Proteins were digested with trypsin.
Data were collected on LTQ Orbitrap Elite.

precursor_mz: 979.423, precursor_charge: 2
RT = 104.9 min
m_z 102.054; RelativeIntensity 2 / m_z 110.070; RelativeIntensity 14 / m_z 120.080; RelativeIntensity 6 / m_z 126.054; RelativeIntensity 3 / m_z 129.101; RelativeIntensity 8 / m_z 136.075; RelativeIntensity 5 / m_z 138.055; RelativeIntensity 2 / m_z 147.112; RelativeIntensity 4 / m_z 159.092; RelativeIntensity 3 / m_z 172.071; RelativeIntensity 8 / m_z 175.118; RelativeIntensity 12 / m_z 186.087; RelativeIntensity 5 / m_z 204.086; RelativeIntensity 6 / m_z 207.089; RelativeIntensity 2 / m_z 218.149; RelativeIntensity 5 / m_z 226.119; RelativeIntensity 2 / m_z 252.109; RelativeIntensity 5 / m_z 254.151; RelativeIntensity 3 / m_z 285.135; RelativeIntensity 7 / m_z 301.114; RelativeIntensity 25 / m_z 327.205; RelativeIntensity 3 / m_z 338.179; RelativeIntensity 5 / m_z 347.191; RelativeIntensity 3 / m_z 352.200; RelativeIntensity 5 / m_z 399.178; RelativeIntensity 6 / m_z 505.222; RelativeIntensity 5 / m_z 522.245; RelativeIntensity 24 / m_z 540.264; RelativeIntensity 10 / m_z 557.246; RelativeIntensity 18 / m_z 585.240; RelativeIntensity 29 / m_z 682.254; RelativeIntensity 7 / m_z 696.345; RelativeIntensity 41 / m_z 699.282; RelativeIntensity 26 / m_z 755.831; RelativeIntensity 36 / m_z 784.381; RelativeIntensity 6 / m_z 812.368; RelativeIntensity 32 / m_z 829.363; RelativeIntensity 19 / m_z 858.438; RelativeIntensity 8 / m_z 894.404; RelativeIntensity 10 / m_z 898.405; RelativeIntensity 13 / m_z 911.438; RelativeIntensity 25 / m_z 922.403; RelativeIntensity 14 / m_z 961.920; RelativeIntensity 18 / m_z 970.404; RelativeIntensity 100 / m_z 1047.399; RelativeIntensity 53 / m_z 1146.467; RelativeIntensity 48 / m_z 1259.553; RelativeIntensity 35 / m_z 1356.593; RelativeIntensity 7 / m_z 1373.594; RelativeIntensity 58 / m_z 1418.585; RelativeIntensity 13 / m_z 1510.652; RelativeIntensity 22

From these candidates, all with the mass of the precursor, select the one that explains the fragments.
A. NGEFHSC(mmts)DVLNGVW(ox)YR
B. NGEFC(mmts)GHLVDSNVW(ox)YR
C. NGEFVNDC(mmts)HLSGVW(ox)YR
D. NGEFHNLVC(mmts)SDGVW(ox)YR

Answer: D
Matches among the b and y ions: 13 for A, 10 for B, 11 for C and 19 for D.

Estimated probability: 90%
Fragment ions:
Imm-E 102.054
Imm-H 110.070
Imm-F 120.080
Imm-Y 136.075
Imm-W 159.092
b2+ 172.071
y1+ 175.118
HN internal 252.109
FH internal 285.135
b3+ 301.114
NLV internal 327.205
y2+ 338.179
FHN internal 399.178
y3-H2O+ 522.245
a5+ 557.246
b5+ 585.240
b6-NH3+ 682.254
y5+ 696.345
b6+ 699.282
y12++ 755.831
b7+ 812.368
y13++ 829.363
b8-NH3+ 894.404
y7+ 898.405
b8+ 911.438
y15++ 922.403
prec-H2O++ 970.404
y8+ 1047.399
y9+ 1146.467
y10+ 1259.553
y11+ 1373.594
b13+ 1418.585
y12+ 1510.652